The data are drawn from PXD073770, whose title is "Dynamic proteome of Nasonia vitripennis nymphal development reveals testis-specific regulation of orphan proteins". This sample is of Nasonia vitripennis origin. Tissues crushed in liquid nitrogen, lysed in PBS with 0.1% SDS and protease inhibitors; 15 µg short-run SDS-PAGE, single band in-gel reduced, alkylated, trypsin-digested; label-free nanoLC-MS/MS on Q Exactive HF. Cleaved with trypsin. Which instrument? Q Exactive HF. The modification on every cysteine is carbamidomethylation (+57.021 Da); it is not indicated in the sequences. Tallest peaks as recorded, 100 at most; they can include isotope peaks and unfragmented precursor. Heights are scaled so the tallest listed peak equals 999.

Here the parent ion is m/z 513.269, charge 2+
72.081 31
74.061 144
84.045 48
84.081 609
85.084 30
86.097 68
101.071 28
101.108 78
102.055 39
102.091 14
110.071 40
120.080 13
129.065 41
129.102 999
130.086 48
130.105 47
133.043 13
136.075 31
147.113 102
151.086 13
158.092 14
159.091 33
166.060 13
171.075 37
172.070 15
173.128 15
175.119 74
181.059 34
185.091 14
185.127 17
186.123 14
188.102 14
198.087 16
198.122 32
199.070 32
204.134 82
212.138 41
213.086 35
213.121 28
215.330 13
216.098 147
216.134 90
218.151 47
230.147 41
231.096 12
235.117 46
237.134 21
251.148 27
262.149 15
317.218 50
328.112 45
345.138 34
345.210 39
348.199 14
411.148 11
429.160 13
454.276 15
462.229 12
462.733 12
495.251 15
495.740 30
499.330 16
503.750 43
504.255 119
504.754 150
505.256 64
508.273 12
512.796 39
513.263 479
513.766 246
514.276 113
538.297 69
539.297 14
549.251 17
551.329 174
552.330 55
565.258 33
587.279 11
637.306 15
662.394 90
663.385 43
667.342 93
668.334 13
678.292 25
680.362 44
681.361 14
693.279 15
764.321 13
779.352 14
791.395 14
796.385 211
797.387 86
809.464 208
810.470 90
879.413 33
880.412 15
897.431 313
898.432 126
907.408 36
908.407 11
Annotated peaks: 175.119 is y(1) +R, 262.149 is y(2) +S, 538.297 is y(4) +YI, 667.342 is y(5) +E, 796.385 is y(6) +E, 897.431 is y(7) +T, 230.147 is b(2) +KT, 158.092 is y(1)-NH3, 779.352 is y(6)-NH3, 879.413 is y(7)-H2O, 212.138 is b(2)-H2O, 213.121 is b(2)-NH3, 101.108 is a(1), 504.255 is precursor-H2O^2+, 504.754 is precursor-NH3^2+, 513.263 is precursor^2+, 74.061 is imm(T), 84.045 is imm(E-H2O), 84.081 is imm(K-NH3), 86.097 is imm(L/I), 102.055 is imm(E), 136.075 is imm(Y), 85.084 is imm(K-NH3) isotope, 505.256 is precursor-NH3^2+ isotope, 513.766 is precursor^2+ isotope, 539.297 is y(4) isotope, 797.387 is y(6) isotope, 880.412 is y(7)-H2O isotope, 898.432 is y(7) isotope
First choice: KTEEYISR
Certainty: near certain
Modified residues: none
Formula: C44H72N12O16
Matched intensity: 48%